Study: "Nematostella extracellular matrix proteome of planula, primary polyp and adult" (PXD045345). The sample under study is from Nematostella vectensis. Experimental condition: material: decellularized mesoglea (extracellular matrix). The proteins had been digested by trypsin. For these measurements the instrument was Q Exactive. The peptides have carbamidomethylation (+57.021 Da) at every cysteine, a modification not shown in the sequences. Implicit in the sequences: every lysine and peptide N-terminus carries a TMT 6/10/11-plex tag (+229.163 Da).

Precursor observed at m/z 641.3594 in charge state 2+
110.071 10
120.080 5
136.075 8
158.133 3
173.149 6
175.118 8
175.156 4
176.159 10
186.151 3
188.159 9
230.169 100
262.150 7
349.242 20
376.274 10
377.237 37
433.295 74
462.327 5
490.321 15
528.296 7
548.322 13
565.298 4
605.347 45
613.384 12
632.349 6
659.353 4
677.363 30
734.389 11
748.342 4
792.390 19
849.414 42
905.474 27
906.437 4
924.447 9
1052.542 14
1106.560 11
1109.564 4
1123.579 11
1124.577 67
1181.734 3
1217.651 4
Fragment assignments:
376.274,y1 +K
433.295,y2 +G
548.322,y3 +D
677.363,y4 +E
792.390,y5 +D
905.474,y6 +L
377.237,b1 +F
490.321,b2 +L
605.347,b3 +D
734.389,b4 +E
849.414,b5 +D
906.437,b6 +G
659.353,y4-H2O
349.242,a1
462.327,a2
632.349,p-H2O²⁺
120.080,immonium F
230.169,cleaved tag
Top candidate: FLDEDGK
Confidence in the match: very strong
Modified residues: only the fixed ones | Molecular formula: C52[13C]8H94N10[15N]2O18 | Monoisotopic mass: 1280.7018 Da | Error: +1.9 ppm